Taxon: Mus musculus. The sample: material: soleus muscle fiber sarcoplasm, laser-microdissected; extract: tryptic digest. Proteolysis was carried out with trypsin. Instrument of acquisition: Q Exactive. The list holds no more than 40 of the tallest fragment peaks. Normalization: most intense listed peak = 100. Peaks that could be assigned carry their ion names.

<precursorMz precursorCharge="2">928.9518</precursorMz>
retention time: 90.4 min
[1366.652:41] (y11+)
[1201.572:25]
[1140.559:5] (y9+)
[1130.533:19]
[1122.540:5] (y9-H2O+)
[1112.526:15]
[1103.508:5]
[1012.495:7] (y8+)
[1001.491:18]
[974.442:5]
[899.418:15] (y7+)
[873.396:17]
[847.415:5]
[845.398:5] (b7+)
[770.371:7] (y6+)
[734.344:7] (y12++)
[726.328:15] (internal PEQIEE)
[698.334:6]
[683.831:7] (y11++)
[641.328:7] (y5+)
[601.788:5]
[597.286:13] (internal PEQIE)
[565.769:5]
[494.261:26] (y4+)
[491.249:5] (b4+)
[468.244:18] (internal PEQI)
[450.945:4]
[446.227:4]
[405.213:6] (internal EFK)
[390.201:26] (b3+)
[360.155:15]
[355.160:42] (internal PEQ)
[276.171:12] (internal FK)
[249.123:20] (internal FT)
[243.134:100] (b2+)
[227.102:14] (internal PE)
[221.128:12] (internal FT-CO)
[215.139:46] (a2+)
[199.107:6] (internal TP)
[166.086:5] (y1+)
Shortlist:
* IEFTPEQIEEFKEAF (confidence 0.99)
Modifications: none | Calculated mass: 1855.8880 Da | Share of listed intensity explained: 76% | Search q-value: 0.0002 | Protein: Myosin light chain 3 (Myl3, P09542) | Organism: Mus musculus | Termini: one end was not made by the enzyme | Order taken from the database: I1-E2, P5-E6, K12-A14